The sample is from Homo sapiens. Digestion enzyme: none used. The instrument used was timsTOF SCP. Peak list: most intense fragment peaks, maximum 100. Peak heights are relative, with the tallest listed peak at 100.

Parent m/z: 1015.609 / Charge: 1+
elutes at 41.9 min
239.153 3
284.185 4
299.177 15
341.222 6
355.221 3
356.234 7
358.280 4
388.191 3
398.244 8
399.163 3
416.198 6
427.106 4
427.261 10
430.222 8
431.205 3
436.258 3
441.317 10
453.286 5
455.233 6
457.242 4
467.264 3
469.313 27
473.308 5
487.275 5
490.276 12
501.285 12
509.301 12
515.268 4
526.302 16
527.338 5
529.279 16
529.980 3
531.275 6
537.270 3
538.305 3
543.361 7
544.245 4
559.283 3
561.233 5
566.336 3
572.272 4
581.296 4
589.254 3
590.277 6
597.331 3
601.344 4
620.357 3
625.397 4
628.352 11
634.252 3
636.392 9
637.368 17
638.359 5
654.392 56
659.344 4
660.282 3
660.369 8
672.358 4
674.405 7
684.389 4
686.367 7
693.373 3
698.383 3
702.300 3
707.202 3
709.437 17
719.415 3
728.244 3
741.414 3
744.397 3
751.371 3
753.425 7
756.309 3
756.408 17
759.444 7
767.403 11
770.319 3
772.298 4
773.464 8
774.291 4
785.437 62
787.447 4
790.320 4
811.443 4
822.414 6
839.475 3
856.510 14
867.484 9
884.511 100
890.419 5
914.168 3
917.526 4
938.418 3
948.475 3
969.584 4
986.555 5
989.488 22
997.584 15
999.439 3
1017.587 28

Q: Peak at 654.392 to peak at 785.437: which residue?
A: The match is methionine (M): gap 131.045, residue mass 131.040.

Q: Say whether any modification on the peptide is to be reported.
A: None to report.

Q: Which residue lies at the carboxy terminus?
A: L/I = leucine or isoleucine.

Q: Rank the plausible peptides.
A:
1. KQVLGQMVI - 0.99

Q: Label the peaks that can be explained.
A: b8 = 884.511 | b7 = 785.437 | b6 = 654.392 | b4 = 469.313 | b6-NH3 = 637.368 | LGQ internal = 299.177 | precursor-H2O = 997.584 | a8 = 856.510 | y4 = 490.276 | b5-NH3 = 509.301 | b7-H2O = 767.403 | a4 = 441.317 | b8-NH3 = 867.484 | b6-H2O = 636.392 | QVLG internal = 398.244 | y6 = 660.369 | y7 = 759.444 | b3 = 356.234 | QVL internal = 341.222 | GQMV internal = 416.198

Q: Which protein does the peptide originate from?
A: Proteasome subunit beta type-4 (PSMB4, P28070), residues 109 to 117.